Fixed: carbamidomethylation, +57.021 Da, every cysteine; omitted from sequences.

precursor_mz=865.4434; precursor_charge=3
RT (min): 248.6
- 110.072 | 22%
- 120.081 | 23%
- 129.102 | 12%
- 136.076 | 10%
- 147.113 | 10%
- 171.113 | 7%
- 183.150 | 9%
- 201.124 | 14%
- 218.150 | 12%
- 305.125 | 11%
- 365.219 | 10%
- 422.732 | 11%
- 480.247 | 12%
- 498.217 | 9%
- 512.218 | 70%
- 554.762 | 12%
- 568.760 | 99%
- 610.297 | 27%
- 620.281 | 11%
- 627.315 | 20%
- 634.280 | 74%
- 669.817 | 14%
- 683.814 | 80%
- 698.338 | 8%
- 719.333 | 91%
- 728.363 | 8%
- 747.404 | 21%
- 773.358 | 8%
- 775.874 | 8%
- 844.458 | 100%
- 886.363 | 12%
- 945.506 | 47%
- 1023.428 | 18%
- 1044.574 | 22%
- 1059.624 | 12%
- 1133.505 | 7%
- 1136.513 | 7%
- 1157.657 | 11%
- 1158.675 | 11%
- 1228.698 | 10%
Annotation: y1 +K 147.113, y2 +A 218.150, y4 +FD 480.247, y7 +PAV 747.404, y8 +P 844.458, y8^2 422.732, y9 +T 945.506, y10 +V 1044.574, y11 +L 1157.657, y12 +A 1228.698, b8 886.363, b9 +H 1023.428, b9^2 512.218, b10 +L 1136.513, b10^2 568.760, b11^2 +M 634.280, b12^2 +V 683.814, b13^2 +A 719.333, b14^2 +L 775.874, y1-H2O 129.102, y2-NH3 201.124, int VA 171.113, int PPAV 365.219, int PPAVFD 627.315, immonium H 110.072, immonium F 120.081
Candidate peptides: {"(+43.01)-GDLSGHFEHLMVALVTPPAVFDAK": "confident, 99%"}
Mods: carbamylation on the N-terminus
Formula: C118H180N30O34S
Calculated mass: 2593.2999 Da
Precursor mass error: +3.3 ppm
Explained intensity: 84%
Stretches of unproven order: G1-E8, P18-V20, F21-D22

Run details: Sampled organism(s): Homo sapiens. Conditions of this sample: material: cell line; strain: SNU119. The proteins underwent trypsin digestion. Fragmented using HCD.